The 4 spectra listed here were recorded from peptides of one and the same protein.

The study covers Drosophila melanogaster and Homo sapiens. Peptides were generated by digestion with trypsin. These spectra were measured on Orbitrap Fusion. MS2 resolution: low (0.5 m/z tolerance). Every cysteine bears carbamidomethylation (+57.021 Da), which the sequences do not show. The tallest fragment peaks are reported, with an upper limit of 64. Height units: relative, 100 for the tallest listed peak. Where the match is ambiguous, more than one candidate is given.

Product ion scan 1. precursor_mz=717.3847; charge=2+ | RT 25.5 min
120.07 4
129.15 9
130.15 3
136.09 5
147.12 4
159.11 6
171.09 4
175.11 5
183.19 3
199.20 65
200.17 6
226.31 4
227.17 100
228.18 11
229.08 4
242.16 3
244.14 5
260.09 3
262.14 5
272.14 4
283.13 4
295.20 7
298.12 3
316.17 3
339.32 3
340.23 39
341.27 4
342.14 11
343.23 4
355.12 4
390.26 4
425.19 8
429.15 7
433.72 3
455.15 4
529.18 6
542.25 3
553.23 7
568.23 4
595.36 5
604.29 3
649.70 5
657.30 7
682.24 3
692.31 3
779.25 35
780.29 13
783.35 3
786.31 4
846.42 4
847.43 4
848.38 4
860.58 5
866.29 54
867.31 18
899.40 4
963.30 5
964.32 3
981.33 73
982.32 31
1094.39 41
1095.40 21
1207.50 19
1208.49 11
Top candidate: LLLLDSPEQYSR
Confidence in the match: 0.99
Other contenders: none close
Ion assignments:
y1 175.11
y2 262.14
y3 425.19
y4 553.23
y5 682.24
y6 779.25
y6^2+ 390.26
y7 866.29
y7^2+ 433.72
y8 981.33
y9 1094.39
y10 1207.50
y10^2+ 604.29
b2 227.17
b3 340.23
b5 568.23
y2-H2O 244.14
y7-H2O 848.38
y8-H2O 963.30
a2 199.20
immonium Y 136.09
y6 13C 780.29
y7 13C 867.31
y8 13C 982.32
y9 13C 1095.40
y10 13C 1208.49

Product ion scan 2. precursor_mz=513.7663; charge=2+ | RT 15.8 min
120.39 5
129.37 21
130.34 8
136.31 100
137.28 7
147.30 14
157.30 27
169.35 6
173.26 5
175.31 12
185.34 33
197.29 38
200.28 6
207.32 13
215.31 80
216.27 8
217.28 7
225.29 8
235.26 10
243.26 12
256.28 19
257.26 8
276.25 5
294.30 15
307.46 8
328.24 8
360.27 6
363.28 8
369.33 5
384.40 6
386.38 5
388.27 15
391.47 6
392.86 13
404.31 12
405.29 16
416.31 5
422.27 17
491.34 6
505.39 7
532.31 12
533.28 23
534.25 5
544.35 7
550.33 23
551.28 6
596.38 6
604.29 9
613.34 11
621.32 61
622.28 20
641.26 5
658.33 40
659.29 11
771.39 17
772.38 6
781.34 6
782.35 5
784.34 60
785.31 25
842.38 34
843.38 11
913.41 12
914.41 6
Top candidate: EIYAQQFK
Confidence in the match: 0.99
Other contenders: none close
Ion assignments:
y1 147.30
y2 294.30
y3 422.27
y4 550.33
y5 621.32
y6 784.34
y6^2+ 392.86
b2 243.26
y2-H2O 276.25
y3-H2O 404.31
y3-NH3 405.29
y4-NH3 533.28
y5-NH3 604.29
b2-H2O 225.29
b3-H2O 388.27
a2 215.31
immonium Y 136.31
y4-NH3 13C 534.25
y4 13C 551.28
y5 13C 622.28
y6 13C 785.31

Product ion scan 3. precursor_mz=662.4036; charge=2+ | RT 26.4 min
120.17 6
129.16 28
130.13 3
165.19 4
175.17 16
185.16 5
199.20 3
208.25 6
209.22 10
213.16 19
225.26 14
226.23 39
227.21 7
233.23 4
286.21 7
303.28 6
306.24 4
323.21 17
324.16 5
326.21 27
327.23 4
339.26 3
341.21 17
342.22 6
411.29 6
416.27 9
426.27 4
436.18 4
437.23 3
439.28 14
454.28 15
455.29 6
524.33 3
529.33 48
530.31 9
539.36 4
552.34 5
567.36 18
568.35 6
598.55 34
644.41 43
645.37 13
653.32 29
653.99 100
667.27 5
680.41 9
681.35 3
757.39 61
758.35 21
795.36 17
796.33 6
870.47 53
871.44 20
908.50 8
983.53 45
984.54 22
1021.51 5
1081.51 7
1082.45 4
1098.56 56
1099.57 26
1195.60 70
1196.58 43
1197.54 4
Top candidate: KPDLLLDIIQR
Confidence in the match: 0.99
Other contenders: none close
Ion assignments:
y1 175.17
y2 303.28
y3 416.27
y4 529.33
y5 644.41
y6 757.39
y7 870.47
y8 983.53
y9 1098.56
y10 1195.60
y10^2+ 598.55
b2 226.23
b3 341.21
b4 454.28
b5 567.36
b6 680.41
b7 795.36
b8 908.50
b9 1021.51
y2-NH3 286.21
y9-NH3 1081.51
b2-H2O 208.25
b2-NH3 209.22
b3-H2O 323.21
b4-H2O 436.18
a4 426.27
a5 539.36
precursor-H2O^2+ 653.32
b4 13C 455.29
y4 13C 530.31
b5 13C 568.35
y5 13C 645.37
b6 13C 681.35
y6 13C 758.35
b7 13C 796.33
y7 13C 871.44
y8 13C 984.54
y9-NH3 13C 1082.45
y9 13C 1099.57
y10 13C 1196.58

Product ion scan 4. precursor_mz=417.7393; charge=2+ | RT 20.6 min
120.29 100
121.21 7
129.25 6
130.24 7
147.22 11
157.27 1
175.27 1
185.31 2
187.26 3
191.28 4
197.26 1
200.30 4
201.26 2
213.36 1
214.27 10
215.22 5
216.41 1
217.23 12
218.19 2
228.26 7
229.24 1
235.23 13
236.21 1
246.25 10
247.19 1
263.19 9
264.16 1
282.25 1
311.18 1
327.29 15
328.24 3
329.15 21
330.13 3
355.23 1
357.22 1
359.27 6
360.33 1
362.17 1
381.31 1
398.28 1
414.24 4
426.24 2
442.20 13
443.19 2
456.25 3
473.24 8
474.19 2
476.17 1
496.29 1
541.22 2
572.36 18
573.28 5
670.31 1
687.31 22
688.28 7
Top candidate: FDVNLVK
Confidence in the match: 0.99
Other contenders: none close
Ion assignments:
y1 147.22
y2 246.25
y3 359.27
y4 473.24
y5 572.36
y6 687.31
b2 263.19
y2-H2O 228.26
y4-NH3 456.25
a2 235.23
y3 13C 360.33
y4 13C 474.19
y5 13C 573.28

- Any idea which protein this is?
  Integrator complex subunit 1 (IntS1, Q9W1C5, Drosophila melanogaster).